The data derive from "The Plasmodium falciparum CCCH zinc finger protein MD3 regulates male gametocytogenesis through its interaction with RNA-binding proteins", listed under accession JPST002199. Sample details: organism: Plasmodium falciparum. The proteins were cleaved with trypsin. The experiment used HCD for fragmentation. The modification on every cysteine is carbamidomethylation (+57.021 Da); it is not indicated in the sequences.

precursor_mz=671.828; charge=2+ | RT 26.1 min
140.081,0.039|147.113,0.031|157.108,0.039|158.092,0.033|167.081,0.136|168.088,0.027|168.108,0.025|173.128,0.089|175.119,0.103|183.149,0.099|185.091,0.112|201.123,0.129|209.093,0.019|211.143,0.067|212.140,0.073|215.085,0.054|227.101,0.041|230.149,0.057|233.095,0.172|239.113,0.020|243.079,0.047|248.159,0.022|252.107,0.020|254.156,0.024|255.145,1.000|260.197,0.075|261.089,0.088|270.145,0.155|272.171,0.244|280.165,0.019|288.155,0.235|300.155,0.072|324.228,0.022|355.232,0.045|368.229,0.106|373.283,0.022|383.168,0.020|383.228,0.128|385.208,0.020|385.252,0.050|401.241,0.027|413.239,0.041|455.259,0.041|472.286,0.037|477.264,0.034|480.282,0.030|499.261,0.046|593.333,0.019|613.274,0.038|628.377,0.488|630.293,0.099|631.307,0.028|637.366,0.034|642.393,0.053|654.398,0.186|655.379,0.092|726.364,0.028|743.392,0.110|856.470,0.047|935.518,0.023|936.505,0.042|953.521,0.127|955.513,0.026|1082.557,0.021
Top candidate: EMEPLIMNHTK
Confidence in the match: 0.99
Alternative assignments: none in contention
Modified residues: none
Formula: C57H95N15O18S2
Bond coverage: 8 of 10
Measured neutral mass: 1341.641 Da
Order not fixed by the main ion series: E1-M2, N8-H9
Peak identities: y1 (147.113), y2-H2O (230.149), a2 (233.095), b2-H2O (243.079), y2 (248.159), b2 (261.089), y8++ (477.264), y4 (499.261), y5-NH3 (613.274), y5 (630.293), y6-NH3 (726.364), y6 (743.392), y7 (856.470), y8-H2O (935.518), y8-NH3 (936.505), y8 (953.521), y9 (1082.557)